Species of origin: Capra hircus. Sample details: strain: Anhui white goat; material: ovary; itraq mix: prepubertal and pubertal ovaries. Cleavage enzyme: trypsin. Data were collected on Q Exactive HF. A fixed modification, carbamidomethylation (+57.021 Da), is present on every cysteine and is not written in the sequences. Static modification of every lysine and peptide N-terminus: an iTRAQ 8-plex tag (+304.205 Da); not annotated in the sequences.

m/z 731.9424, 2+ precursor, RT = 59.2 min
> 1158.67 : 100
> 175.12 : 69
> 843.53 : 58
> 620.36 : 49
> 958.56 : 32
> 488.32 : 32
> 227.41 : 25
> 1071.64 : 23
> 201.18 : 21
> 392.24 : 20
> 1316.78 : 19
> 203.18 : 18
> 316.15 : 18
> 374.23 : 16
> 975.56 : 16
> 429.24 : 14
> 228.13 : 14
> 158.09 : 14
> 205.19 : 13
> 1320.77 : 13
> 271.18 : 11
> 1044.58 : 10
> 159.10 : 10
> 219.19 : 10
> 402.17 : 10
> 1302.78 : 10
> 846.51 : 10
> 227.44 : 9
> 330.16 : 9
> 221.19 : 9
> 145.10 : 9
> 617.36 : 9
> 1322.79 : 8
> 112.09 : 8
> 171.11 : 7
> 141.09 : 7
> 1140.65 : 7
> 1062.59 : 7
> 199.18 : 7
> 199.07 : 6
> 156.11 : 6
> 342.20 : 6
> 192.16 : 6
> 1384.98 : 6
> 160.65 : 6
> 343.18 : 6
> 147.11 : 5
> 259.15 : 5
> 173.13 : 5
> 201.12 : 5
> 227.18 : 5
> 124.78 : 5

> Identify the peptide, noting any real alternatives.
1. SLDLIESLLR (99%)

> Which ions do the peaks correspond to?
y(1) = 175.12; y(7) = 843.53; b(3) = 620.36; y(8) = 958.56; y(4) = 488.32; y(9) = 1071.64; b(1) = 392.24; b(6) = 975.56; y(1)-NH3 = 158.09; y(2)-NH3 = 271.18; b(7)-H2O = 1044.58; b(5) = 846.51; int IES = 330.16; y(5) = 617.36; imm R-NH3 = 112.09; b(7) = 1062.59; int LI-CO = 199.18; int LDL = 342.20; int SL-CO = 173.13; int SL = 201.12; int LI = 227.18

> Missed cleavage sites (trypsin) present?
No missed sites.

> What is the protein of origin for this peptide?
CCR4-NOT transcription complex subunit 1 (CNOT1, A0A452E3Z9), residues 450 to 459.

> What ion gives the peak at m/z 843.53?
Ion: y(7). m/z: 843.53. Corresponds to the last 7 residues (LIESLLR), charge 1+.

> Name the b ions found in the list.
b1, b3, b5, b6 and b7.